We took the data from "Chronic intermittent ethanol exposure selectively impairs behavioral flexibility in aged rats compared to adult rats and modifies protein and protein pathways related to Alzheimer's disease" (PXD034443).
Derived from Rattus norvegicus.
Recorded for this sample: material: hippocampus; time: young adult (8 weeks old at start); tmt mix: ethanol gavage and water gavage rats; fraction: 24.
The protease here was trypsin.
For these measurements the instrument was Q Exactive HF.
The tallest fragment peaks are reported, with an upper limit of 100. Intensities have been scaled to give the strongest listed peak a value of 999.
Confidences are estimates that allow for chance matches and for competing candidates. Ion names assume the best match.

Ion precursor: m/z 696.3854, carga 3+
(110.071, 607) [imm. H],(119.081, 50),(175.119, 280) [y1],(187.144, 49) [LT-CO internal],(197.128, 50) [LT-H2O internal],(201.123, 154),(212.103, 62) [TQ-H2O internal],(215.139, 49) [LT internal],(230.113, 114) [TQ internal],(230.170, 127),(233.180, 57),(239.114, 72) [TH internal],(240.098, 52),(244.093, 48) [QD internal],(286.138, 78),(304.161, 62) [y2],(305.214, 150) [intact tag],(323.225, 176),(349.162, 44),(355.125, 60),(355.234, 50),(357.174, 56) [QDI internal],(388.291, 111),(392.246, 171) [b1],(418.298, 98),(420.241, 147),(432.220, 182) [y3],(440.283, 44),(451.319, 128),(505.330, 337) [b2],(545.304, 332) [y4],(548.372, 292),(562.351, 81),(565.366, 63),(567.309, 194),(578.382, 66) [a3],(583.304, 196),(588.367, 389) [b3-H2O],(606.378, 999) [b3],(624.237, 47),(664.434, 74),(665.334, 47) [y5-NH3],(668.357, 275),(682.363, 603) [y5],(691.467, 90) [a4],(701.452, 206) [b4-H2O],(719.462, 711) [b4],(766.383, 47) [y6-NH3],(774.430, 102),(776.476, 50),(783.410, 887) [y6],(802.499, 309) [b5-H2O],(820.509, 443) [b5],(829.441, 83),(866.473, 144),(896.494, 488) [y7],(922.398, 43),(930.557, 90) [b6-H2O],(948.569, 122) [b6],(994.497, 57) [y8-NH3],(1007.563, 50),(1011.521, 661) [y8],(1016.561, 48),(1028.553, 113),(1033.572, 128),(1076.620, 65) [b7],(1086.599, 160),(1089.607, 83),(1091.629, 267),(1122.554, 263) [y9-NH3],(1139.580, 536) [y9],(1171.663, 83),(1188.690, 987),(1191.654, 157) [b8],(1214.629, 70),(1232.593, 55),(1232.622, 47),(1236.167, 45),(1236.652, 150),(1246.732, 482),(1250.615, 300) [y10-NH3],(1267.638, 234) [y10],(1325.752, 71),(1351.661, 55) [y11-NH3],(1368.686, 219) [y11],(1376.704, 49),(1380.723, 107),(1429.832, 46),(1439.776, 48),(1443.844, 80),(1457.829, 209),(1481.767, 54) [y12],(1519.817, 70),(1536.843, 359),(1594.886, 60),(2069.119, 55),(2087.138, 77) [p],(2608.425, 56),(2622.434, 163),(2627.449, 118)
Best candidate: [+304.2071]-SLTLTQQDITHLQER
Confidence: 99%
PTMs: a TMTpro tag on the N-terminus
Formula: C83[13C]7H152N24[15N]2O30
Calculated mass: 2086.1343 Da
Precursor error: +0.0 ppm
Matched intensity: 60%
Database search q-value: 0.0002
Protein match: SRSF protein kinase 1 (Srpk1, A0A9K3Y6Q8)
Protein's organism: Rattus norvegicus